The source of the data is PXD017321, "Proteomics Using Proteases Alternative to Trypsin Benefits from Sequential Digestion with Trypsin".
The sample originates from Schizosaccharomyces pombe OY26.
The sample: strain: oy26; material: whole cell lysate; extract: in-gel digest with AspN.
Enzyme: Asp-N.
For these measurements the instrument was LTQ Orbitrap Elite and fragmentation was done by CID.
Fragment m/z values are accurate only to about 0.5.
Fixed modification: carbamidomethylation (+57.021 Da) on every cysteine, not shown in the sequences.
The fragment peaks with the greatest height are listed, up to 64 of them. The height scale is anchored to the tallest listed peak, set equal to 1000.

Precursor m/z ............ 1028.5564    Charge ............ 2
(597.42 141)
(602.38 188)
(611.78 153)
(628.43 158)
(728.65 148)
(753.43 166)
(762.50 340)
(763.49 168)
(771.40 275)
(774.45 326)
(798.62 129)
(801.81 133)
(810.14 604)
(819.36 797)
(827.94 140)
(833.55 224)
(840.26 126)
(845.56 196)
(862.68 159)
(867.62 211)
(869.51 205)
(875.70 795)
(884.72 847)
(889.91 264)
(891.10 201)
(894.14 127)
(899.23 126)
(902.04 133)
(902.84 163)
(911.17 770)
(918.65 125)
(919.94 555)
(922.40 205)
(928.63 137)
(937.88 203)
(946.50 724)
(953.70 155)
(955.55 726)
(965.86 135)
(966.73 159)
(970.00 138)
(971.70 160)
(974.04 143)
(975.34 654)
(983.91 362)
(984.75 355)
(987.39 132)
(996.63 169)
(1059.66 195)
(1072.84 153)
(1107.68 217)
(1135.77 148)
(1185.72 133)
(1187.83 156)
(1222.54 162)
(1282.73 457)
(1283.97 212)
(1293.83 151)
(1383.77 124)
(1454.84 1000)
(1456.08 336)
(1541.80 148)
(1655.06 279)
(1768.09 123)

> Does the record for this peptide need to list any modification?
No reportable modification.

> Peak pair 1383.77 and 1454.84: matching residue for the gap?
Taking the difference yields 71.07, in agreement with alanine (A), residue mass 71.04.

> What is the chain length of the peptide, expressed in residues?
21 residues in total.

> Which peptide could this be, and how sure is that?
DVIAGNVVTREQTASLIAAGA
ID confidence: confident, 99%
Not ruled out: none in contention

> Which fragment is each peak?
602.38 = y7, 771.40 = b15^2, 774.45 = y9, 827.94 = b16^2, 869.51 = b9, 884.72 = b17^2, 955.55 = b19^2, 1187.83 = y12, 1282.73 = b12, 1383.77 = b13, 1454.84 = b14, 1541.80 = b15, 1655.06 = b16, 1768.09 = b17

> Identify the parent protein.
Inosine-5'-monophosphate dehydrogenase (gua1, O14344), residues 304 to 324.

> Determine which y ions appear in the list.
y7, y9 and y12.

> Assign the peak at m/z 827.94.
m/z 827.94 is labelled b16^2, which refers to the first 16 residues (DVIAGNVVTREQTASL), charge 2+.